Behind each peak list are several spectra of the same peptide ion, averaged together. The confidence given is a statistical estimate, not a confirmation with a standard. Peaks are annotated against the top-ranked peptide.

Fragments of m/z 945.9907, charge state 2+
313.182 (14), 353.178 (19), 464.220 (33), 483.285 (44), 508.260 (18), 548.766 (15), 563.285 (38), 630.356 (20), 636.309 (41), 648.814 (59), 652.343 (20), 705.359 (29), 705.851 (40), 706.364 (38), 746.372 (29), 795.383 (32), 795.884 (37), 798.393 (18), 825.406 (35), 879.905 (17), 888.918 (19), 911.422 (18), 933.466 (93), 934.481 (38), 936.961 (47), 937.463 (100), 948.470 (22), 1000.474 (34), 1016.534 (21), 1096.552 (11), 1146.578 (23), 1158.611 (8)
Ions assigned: 464.220: y4 | 563.285: y5 +V | 933.466: y9 | 1146.578: y11 +NV | 825.406: y16^2+ | 313.182: b3 +LQA | 483.285: b5 +GI | 630.356: b6 +F | 508.260: y10-NH3^2+ | 353.178: b4-NH3 | 936.961: parent-H2O^2+ | 937.463: parent-NH3^2+ | 934.481: y9 isotope
Match: LQAGIFDNVGEAIVGTMR
Reliability: fairly confident
Intensity explained: 51%
Bond coverage: 8 of 17
Residues the ladder does not order: L1-Q2, G4-I5, N8-V9, G10-I13, G15-R18

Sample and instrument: Sample from Zea mays. Fragmentation type: CID.